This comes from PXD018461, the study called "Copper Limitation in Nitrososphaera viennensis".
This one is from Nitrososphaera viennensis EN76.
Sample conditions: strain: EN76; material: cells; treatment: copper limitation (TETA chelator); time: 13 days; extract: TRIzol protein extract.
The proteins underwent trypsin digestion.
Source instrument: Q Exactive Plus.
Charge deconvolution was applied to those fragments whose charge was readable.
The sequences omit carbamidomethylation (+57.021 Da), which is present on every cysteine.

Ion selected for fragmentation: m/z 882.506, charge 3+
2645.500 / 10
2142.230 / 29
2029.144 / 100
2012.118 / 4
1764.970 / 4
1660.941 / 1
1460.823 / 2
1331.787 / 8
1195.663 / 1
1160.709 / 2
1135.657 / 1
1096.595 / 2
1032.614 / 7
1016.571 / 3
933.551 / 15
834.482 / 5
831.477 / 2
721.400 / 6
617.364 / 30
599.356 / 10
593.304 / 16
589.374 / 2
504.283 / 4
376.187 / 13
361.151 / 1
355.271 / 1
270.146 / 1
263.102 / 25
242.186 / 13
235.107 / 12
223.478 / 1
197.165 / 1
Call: DFLKLPATVTVEGNKVVIKPYGTR
Assignment confidence: confident
Other contenders: none
Modified residues: none | Monoisotopic mass: 2644.4952 Da | Explained intensity: 95% | Cleavages seen: 13 of 23 | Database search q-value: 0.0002 | Organism: Nitrososphaera viennensis | Neutral mass: 2644.496 Da | Order taken from the database: D1-F2, P6-V9, T10-V11, G13-N14, P20-R24
Ions assigned: 593.30 y5; 721.40 y6; 834.48 y7; 933.55 y8; 1032.61 y9; 1160.71 y10; 1331.79 y12; 1460.82 y13; 1660.94 y15; 2029.14 y19; 2142.23 y20; 1135.66 y21^2; 263.10 b2; 376.19 b3; 504.28 b4; 617.36 b5; 2012.12 y19-NH3; 599.36 b5-H2O; 235.11 a2; 589.37 a5; 2645.50 parent; 242.19 int LK; 270.15 int PAT; 355.27 int LKL